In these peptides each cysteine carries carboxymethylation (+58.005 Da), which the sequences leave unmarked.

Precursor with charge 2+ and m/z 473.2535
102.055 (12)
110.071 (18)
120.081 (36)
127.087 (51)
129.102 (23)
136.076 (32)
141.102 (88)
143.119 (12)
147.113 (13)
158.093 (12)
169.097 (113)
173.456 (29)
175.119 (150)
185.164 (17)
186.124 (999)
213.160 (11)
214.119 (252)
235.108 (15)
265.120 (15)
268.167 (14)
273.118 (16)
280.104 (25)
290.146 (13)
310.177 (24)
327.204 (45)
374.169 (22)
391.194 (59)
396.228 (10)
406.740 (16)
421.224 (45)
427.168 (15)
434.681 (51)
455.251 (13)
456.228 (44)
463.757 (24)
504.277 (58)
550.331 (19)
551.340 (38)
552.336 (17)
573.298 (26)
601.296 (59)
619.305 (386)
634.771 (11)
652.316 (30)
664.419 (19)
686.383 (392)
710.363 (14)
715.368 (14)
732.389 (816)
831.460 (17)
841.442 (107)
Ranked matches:
* NVLS(+27.99)LTDR: highly likely, 90%
Modified residues: formylation on S4
Explained intensity: 68%
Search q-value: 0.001
Organism: Mus musculus
Assignments:
mz,ion
175.119,y1
290.146,y2
391.194,y3
504.277,y4
619.305,y5
732.389,y6
831.460,y7
214.119,b2
327.204,b3
158.093,y1-NH3
273.118,y2-NH3
374.169,y3-NH3
601.296,y5-H2O
715.368,y6-NH3
310.177,b3-NH3
186.124,a2
185.164,internal VL-CO
213.160,internal VL

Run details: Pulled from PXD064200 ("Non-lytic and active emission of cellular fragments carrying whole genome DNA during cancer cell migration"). Organism of origin: Mus musculus. The digest was prepared with trypsin. Note that the instrument was Orbitrap Fusion.